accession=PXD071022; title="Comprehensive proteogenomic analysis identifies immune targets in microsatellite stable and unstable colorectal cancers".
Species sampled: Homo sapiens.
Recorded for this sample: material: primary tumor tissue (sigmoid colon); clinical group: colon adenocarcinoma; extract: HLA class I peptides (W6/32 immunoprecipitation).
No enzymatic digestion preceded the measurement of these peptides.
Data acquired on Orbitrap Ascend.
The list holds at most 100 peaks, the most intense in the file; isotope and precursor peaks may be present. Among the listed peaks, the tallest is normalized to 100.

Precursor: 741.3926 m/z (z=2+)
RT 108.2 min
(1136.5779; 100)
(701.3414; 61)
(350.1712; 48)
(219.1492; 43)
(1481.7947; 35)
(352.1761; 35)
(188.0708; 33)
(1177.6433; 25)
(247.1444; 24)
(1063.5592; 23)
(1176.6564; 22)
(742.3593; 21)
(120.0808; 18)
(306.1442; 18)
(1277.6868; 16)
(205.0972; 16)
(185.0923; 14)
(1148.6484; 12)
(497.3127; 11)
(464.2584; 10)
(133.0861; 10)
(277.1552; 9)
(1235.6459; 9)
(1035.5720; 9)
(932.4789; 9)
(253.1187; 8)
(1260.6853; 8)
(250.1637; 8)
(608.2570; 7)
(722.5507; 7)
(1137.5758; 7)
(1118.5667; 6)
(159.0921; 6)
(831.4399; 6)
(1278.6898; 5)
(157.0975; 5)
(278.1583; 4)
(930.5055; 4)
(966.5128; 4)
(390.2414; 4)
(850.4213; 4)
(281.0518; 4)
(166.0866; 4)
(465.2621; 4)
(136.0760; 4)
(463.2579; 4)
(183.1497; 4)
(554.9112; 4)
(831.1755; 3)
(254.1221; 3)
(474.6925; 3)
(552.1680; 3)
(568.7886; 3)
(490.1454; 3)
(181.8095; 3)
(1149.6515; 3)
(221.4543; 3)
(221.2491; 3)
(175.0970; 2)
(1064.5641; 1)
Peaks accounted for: immonium F 120.08 | immonium Y 136.08 | immonium W 159.09 | y1 205.10 | a2 219.15 | b2 247.14 | y2 306.14 | y9^2 568.79 | b9 1063.56 | b9 iso1 1064.56 | y9-18 1118.57 | y9 1136.58 | y9 iso1 1137.58 | a10 1148.65 | a10 iso1 1149.65 | b10 1176.66 | y10 1235.65 | b11-17 1260.69 | b11 1277.69 | b11 iso1 1278.69
Best match: VFVPYRDSVLTW
Confidence: very likely, 90%
Could also be: none in contention
Elemental formula: C72H104N16O18 | Monoisotopic mass: 1480.7715 Da | Intensity explained: 44% | Bonds covered: 5 of 11 | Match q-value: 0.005 | From protein: Kinesin-like protein KIF16B (KIF16B, Q96L93) | Species: Homo sapiens | Measured neutral mass: 1480.771 Da | Stretches of unproven order: V1-F2, P4-V9